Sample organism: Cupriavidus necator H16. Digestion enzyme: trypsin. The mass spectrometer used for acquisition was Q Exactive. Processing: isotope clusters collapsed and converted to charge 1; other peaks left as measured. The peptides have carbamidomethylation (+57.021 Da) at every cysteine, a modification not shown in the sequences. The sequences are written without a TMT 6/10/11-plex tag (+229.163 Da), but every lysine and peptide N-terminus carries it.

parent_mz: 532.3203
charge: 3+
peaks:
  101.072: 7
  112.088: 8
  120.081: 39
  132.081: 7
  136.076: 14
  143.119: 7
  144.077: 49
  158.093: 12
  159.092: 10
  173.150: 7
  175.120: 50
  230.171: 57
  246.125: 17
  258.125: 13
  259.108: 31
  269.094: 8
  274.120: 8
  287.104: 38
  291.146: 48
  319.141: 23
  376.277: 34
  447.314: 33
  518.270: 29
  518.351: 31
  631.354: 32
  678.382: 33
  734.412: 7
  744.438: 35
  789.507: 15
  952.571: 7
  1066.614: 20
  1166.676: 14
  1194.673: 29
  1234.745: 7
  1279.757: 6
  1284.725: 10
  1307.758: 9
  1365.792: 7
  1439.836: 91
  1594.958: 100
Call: MAKYNQLLR
Conf.: confident, 99%
Other contenders: none
Mods: only the fixed ones | Calculated mass: 1593.9431 Da | Precursor error: -2.5 ppm | Bond coverage: 7 of 8 | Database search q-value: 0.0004 | Protein's organism: Cupriavidus necator | Stretches of unproven order: A2-K3
Labelled peaks:
imm Q 101.072
imm R-NH3 112.088
imm Y 136.076
y1-NH3 158.093
y1 175.120
intact tag 230.171
b3 789.507
b4 952.571
b5 1066.614
a6 1166.676
b6 1194.673
y8 1234.745
a7 1279.757
b7 1307.758
precursor 1594.958